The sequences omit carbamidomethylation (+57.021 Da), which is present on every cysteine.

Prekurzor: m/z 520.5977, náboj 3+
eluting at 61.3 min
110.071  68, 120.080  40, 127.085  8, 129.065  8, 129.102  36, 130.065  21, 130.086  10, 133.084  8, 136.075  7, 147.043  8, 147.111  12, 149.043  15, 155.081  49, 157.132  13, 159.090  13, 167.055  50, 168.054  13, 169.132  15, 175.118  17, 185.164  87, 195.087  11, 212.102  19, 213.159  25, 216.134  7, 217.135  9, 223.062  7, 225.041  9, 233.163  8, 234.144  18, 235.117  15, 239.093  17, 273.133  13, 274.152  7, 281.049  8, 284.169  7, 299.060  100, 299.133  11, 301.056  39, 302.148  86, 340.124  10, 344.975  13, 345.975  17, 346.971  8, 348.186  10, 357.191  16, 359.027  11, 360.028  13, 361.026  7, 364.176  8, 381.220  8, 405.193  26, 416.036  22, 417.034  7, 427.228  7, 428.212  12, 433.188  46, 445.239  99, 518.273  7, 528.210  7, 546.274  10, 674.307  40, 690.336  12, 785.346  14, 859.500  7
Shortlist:
#1 VIPGFMIQGGDPNSK [very likely]
Molecular formula: C69H110N18O21S; Calculated mass: 1558.7814 Da; Share of listed intensity explained: 42%; Cleavages seen: 6 of 14; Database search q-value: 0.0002; Precursor neutral mass: 1558.771 Da; Order not shown by the fragments: V1-I2, P3-Q8, G9-D11
Peaks accounted for:
445.24: y4
185.16: a2
302.15: internal-PGF
433.19: internal-PGFM
120.08: imm. F
674.31: y7
129.10: y1-H2O
213.16: b2
234.14: y2
785.35: y8-NH3
428.21: y4-NH3
147.11: y1
299.13: internal-PNS
348.19: y3
546.27: internal-PGFMI
130.09: y1-NH3
427.23: y4-H2O
216.13: y2-H2O

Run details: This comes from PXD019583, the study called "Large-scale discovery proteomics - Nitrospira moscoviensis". The sample analysed here came from Nitrospira moscoviensis. Conditions of this sample: run type: fraction series; strain: M-1; genome: NZ_CP011801.1; material: cells; medium: NOB mineral salts medium with nitrite; setting: membrane bioreactor, steady state; extract: soluble protein fraction, high pH reversed-phase fractionated; fraction: high pH fraction 6. Digested with trypsin. Instrument of acquisition: Q Exactive.